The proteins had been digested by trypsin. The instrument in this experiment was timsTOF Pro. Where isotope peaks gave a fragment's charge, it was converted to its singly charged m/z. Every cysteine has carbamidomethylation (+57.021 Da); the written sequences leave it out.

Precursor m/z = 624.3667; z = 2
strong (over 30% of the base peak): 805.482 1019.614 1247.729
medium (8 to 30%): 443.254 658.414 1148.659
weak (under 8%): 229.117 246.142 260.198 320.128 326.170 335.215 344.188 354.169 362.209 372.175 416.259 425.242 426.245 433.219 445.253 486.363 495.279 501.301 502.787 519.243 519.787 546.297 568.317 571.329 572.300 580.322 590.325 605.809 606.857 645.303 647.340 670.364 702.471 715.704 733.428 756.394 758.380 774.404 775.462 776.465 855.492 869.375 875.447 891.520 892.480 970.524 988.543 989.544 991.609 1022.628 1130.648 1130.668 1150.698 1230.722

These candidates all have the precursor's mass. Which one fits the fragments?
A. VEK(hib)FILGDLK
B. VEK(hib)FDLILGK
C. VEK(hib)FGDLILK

(C)
Matched b and y fragment ions: 9 for A, 7 for B and 12 for C.

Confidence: very likely
Explained peaks:
229.12,b2
260.20,y2
362.21,int(K(hib)F)
425.24,b3-H2O
443.25,b3
486.36,y4
501.30,y8-H2O^2
572.30,b4-H2O
590.33,b4
647.34,b5
658.41,y6
805.48,y7
875.45,b7
970.52,b8-H2O
988.54,b8
989.54,b8 M+1
1019.61,y8
1130.65,y9-H2O
1148.66,y9
1247.73,parent